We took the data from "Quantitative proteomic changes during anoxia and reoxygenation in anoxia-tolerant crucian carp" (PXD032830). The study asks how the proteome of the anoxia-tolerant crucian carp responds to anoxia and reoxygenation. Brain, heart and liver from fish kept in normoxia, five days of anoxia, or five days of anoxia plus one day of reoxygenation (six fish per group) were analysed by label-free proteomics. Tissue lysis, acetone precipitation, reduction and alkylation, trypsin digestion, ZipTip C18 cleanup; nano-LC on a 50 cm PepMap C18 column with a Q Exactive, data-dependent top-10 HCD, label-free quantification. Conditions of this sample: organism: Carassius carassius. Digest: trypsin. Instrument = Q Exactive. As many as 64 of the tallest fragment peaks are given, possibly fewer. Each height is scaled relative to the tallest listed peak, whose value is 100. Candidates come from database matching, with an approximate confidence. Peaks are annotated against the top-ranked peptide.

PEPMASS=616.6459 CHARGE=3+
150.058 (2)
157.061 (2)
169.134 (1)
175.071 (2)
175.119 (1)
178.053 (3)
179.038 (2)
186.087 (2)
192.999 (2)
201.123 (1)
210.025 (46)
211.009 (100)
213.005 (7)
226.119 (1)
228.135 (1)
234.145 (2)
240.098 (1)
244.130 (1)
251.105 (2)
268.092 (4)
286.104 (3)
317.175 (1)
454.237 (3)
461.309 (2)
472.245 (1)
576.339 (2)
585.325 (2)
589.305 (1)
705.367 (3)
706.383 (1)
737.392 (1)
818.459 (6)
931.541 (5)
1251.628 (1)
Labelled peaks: {"y(2)": 234.145, "y(4)": 461.309, "y(5)": 576.339, "y(6)": 705.367, "y(7)": 818.459, "y(8)": 931.541, "y(14)^2+": 737.392, "b(3)-H2O": 286.104, "a(2)": 175.071}
Top candidate: DSTAGGAEDLLLEDKVSK (90%)
Molecular formula: C77H130N20O32
Theoretical neutral mass: 1846.9160 Da
Matched intensity: 11%
Precursor neutral mass: 1846.916 Da
Stretches of unproven order: D1-A4, G5-L10, K15-V16, S17-K18